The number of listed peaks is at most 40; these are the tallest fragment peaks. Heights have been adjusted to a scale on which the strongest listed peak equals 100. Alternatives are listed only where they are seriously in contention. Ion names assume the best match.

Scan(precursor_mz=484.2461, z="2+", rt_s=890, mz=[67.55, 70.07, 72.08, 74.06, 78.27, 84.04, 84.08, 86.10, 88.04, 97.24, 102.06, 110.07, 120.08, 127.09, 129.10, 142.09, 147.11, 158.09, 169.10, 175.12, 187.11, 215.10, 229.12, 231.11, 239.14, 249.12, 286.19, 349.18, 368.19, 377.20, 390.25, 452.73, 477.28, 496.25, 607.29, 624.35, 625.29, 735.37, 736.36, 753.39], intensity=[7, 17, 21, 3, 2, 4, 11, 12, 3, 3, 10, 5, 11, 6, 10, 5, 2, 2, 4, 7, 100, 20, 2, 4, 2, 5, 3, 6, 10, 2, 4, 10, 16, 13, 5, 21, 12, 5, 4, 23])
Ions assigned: 147.11 y1; 390.25 y3; 477.28 y4; 239.14 y4 2+; 624.35 y5; 753.39 y6; 377.20 y6 2+; 215.10 b2; 129.10 y1-H2O; 286.19 y2-NH3; 735.37 y6-H2O; 736.36 y6-NH3; 368.19 y6-H2O 2+; 88.04 a1; 187.11 a2; 229.12 internal-VE; 72.08 imm(V); 84.04 imm(E-H2O); 84.08 imm(K-NH3); 102.06 imm(E); 120.08 imm(F)
Candidate: DVEFSSRK (99%)
PTMs: none
Theoretical neutral mass: 966.4771 Da
Backbone bonds with an ion: 5 of 7
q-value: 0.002
Cleavage: one end was not made by the enzyme

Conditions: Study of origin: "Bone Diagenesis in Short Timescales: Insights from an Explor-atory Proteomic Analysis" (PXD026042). Organism(s): Rattus rattus. Conditions of this sample: material: limb bone; extract: acid-insoluble guanidine hydrochloride extract. Digestion was done with trypsin. The instrument in this experiment was Q Exactive HF.